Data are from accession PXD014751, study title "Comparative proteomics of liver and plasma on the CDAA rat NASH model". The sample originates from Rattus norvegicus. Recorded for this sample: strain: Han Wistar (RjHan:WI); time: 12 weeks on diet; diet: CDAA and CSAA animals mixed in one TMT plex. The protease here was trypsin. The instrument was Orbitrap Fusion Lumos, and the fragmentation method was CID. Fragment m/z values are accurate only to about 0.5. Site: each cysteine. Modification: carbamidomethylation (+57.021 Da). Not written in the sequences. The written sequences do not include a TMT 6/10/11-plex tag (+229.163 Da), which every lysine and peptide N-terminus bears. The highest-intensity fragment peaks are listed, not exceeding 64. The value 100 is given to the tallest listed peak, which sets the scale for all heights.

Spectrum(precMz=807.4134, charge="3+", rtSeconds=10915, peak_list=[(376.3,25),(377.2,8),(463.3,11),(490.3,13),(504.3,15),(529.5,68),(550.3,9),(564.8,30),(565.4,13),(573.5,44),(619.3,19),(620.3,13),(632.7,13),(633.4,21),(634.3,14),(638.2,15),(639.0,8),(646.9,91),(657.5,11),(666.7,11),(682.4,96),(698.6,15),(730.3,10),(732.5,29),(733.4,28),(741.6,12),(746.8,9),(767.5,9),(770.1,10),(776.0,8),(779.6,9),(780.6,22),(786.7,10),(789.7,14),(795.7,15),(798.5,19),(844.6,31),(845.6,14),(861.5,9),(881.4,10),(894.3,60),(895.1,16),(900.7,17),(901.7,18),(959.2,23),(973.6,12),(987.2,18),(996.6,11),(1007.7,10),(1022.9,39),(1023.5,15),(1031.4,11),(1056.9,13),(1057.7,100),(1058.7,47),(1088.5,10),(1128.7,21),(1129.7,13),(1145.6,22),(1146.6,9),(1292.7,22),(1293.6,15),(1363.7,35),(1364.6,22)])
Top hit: DATNVGDEGGFAPN[Deamidated]ILENK, probable, 90%
Modified residues: deamidation on N14 | Molecular formula: C99[13C]8H168N24[15N]2O37 | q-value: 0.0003 | Precursor neutral mass: 2419.218 Da
Annotation: y7 1057.7; b12++ 682.4; b11++ 646.9; y7++ 529.5; y7 13C 1058.7; b10++ 573.5; b18++ 1022.9; b12 1363.7; b15++ 844.6; y4 732.5; y1 376.3; b12 13C 1364.6; b11 1292.7; b10 1145.6; y8 1128.7; y3 619.3; b16++ 901.7; b11 13C 1293.6; y5 845.6; y8 13C 1129.7; y2 490.3; b9 1088.5; b10 13C 1146.6; b14-H2O++ 779.6; y1 13C 377.2